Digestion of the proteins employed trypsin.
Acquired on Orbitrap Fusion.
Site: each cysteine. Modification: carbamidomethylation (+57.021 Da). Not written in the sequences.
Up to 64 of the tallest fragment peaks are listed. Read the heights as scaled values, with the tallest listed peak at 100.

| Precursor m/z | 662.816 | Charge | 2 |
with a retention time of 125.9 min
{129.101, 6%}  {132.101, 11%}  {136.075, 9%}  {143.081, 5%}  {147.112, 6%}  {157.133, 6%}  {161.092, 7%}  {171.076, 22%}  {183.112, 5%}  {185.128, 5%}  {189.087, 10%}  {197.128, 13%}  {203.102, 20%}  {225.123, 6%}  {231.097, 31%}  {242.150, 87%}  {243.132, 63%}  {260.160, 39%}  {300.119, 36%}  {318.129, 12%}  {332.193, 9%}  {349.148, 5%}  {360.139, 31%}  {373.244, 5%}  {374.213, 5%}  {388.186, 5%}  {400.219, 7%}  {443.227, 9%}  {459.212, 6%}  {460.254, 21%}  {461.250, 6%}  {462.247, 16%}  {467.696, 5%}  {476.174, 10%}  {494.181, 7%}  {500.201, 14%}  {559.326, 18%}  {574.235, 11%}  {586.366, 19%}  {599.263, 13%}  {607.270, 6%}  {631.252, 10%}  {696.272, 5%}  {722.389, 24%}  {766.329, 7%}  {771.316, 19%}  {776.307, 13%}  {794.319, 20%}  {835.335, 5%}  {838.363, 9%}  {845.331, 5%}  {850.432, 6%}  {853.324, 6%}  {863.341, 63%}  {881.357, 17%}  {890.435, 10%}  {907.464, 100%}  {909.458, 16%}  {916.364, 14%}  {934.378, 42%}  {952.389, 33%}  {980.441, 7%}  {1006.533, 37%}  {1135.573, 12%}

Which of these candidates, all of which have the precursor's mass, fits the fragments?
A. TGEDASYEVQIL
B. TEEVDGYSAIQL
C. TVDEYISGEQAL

Candidate B: TEEVDGYSAIQL. Matching b and y ions: 4 for A, 11 for B and 1 for C.

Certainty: 99%
Ions assigned: y_1 132.101, Imm-Y 136.075, a_2 203.102, b_2 231.097, y_2-H2O 242.150, y_2-NH3 243.132, y_2 260.160, b_3 360.139, y_3 373.244, int(SAIQ) 400.219, b_4 459.212, b_5 574.235, b_6 631.252, a_7 766.329, b_7-H2O 776.307, b_7 794.319, b_8-H2O 863.341, b_8 881.357, b_9-H2O 934.378, b_9 952.389